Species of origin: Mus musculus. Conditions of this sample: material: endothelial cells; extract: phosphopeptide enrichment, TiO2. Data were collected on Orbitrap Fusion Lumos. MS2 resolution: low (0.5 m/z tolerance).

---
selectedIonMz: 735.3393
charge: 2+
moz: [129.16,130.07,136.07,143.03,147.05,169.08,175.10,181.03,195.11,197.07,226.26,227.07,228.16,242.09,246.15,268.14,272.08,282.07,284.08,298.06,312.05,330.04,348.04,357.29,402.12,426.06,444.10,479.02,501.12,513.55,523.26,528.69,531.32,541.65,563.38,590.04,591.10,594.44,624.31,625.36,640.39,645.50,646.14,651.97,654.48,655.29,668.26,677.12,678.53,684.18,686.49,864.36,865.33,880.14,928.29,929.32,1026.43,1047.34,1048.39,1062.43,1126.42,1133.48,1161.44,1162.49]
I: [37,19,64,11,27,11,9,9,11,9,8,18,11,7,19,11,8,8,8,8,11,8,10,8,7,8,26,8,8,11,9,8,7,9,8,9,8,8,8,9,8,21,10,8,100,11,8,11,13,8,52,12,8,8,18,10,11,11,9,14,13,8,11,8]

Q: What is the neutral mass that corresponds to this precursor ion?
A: Computed: 1468.664 Da. Method: (m/z − 1.00728) × 2.

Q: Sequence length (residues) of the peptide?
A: It contains 12 residues.

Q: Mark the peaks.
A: 129.16 [y1-H2O], 147.05 [y1], 246.15 [y2], 298.06 [b2-NH3], 330.04 [y3-NH3], 426.06 [b3-H2O], 444.10 [b3 or y4], 640.39 [y6], 646.14 [a5], 651.97 [y11^2], 686.49 [precursor-H3PO4^2], 928.29 [b8-H3PO4], 929.32 [b8-H3PO4 isotope], 1026.43 [b8 or y9], 1126.42 [b10-H3PO4]

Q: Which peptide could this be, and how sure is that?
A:
  S(ph)M(ox)EETRPVPTVK (0.95)

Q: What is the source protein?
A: Zinc finger ZZ-type and EF-hand domain-containing protein 1 (Zzef1, Q5SSH7), residues 1538 to 1549.

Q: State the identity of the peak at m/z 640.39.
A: m/z 640.39 is identified as y6, representing the last 6 residues (PVPTVK), charge 1+.

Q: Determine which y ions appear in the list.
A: y1, y2, y6 and y11.